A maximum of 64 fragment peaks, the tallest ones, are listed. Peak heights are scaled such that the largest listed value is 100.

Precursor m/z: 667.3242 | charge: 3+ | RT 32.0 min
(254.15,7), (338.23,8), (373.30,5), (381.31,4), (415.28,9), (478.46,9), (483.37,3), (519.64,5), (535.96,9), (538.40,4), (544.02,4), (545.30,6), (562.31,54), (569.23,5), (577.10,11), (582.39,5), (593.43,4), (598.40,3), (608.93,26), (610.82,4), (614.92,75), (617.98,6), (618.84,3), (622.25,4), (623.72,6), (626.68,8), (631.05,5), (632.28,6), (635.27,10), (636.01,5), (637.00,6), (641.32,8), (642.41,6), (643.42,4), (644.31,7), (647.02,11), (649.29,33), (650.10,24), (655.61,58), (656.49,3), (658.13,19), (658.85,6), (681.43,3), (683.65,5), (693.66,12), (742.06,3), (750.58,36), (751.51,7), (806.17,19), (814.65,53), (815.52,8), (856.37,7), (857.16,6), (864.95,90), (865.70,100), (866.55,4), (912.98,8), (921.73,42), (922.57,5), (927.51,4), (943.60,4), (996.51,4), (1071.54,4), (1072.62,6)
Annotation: 478.46: y8^2 | 535.96: y9^2 +D | 693.66: y12^2 +TTL | 750.58: y13^2 +N | 814.65: y14^2 +Q | 864.95: y15^2 +T | 577.10: y15^3 | 921.73: y16^2 +I | 614.92: y16^3 | 373.30: b4 | 644.31: b12^2 | 927.51: b17^2 | 254.15: b3-H2O | 635.27: b12-H2O^2
Candidate: GTITQNTTLDNKDSYNSK
Est. probability: 99%
Precursor mass error: +0.7 ppm
Observed mass: 1998.951 Da

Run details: Species: Clostridioides difficile 050-P50-2011. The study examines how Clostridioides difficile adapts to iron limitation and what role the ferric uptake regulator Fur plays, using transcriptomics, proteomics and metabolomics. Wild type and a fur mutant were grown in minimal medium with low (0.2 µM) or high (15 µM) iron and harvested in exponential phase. Digested with trypsin. Instrument: LTQ Orbitrap Elite; fragmentation: CID. MS2 resolution: low (0.5 m/z tolerance).